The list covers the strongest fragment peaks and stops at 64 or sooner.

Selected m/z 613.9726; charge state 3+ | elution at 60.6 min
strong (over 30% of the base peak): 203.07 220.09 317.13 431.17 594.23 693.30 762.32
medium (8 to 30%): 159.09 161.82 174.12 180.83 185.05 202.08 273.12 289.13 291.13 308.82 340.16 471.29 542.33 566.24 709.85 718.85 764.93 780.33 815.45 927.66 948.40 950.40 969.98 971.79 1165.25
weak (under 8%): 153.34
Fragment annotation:
- 220.09: y2+
- 291.13: y3+
- 317.13: b2+
- 431.17: b3+
- 594.23: b4+
- 693.30: b5+
- 780.33: b6+
- 718.85: b11++
- 202.08: y2-H2O+
- 203.07: y2-NH3+
- 273.12: y3-H2O+
- 762.32: b6-H2O+
- 948.40: b7-H2O+
- 709.85: b11-H2O++
- 289.13: a2+
- 566.24: a4+
- 471.29: int. IKQT
- 159.09: immonium W
Matches:
1. [Carbamidomethyl]-VC[Carbamidomethyl]NYVSWIKQTIASN	strong
Mass error: -1.4 ppm
Explained intensity: 77%
Bond coverage: 8 of 14
Source protein: Serine protease 1 (PRSS1, P00760)
Stretches of unproven order: V1-C2, W7-T11, S14-N15

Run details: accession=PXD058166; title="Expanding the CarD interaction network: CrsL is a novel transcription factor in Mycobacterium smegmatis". Sampled organism(s): Mycolicibacterium smegmatis. Digested with trypsin. The spectra come from Orbitrap Fusion Lumos, and fragmentation was by HCD.